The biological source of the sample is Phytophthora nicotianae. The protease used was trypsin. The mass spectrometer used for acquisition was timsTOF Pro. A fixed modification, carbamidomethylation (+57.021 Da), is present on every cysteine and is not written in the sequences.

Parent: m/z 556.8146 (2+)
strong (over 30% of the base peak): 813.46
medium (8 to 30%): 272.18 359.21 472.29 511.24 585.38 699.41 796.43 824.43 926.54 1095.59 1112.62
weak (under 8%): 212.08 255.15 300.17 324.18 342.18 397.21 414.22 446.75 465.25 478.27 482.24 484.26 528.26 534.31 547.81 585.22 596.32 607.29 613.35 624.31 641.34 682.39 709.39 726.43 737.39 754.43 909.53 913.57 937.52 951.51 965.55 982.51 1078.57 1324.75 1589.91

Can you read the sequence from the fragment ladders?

With m/z 556.8146 and charge 2+, the precursor has a neutral mass of 1111.615 Da.

y ladder (C-terminus first), start = water + proton (19.018):
y ion 359.21: +340.19 = unidentified residues
y ion 472.29: +113.08 = L/I
y ion 585.38: +113.09 = L/I
y ion 699.41: +114.03 = N
y ion 813.46: +114.05 = N
y ion 926.54: +113.08 = L/I
From the end of the y ladder to the whole peptide (MH+): 186.08 = W

The b-ion series, read from the N-terminus, with a start of 1.007 (one proton):
b2 300.17: +299.16 = a gap that could be L/I + W
b3 414.22: +114.05 = N
b4 528.26: +114.04 = N
b5 641.34: +113.08 = L/I
b6 754.43: +113.09 = L/I
Taking water and the last b ion from MH+ leaves 340.18 = unidentified residues

Partial sequence: WLNNLL{340.19}. Mass does not tell L from I, so L stands for either.

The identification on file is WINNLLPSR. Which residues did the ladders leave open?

- PSR: calculated 340.186, observed 340.19
Total: 1111.614 Da calculated, 1111.615 Da from the precursor.

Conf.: firm, 98%
Interpreted peaks: {"813.46": "y7", "926.54": "y8", "699.41": "y6", "472.29": "y4", "359.21": "y3", "272.18": "a2", "585.38": "y5", "796.43": "y7-17", "1112.62": "prec", "511.24": "b4-17", "909.53": "y8-17", "641.34": "b5", "300.17": "b2", "624.31": "b5-17", "342.18": "y3-17", "528.26": "b4", "754.43": "b6", "737.39": "b6-17", "547.81": "prec-18^2", "613.35": "a5", "414.22": "b3", "682.39": "y6-17", "726.43": "a6"}